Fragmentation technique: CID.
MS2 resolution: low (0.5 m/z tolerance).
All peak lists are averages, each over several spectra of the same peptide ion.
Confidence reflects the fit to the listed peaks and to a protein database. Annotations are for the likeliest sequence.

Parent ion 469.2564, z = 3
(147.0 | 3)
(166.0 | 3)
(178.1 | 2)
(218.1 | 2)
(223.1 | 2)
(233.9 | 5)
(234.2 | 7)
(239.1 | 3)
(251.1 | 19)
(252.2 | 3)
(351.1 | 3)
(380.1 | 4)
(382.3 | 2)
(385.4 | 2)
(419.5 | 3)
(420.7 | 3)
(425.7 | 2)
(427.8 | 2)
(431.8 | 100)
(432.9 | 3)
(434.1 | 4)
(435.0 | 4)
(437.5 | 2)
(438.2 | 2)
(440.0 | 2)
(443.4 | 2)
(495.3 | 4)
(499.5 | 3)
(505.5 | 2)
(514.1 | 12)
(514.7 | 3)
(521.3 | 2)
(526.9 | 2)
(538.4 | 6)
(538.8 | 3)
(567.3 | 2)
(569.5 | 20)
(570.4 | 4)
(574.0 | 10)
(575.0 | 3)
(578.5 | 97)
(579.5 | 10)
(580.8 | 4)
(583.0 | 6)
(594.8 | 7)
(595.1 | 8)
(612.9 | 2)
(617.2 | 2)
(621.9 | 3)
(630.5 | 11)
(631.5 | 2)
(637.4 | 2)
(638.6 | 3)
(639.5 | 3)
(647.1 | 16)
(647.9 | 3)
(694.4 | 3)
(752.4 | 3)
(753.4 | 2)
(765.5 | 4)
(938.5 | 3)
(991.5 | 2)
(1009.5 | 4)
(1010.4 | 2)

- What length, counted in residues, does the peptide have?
  13 residues.

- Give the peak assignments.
  147.0 y1, 218.1 y2, 514.1 y10++, 578.5 y11++, 647.1 y12++, 431.8 y12+++, 251.1 b2, 380.1 b3, 495.3 b4, 637.4 b6, 594.8 b11++, 630.5 b12++, 569.5 y11-H2O++, 223.1 a2

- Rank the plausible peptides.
  #1 IHEDAANRPALAK, probability 99%

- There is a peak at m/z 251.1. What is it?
  The signal at m/z 251.1 corresponds to b2, namely the first 2 residues (IH), charge 1+.

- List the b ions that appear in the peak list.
  b2, b3, b4, b6, b11 and b12.

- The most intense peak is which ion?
  The peak at m/z 431.8 is y12+++: the last 12 residues (HEDAANRPALAK), charge 3+.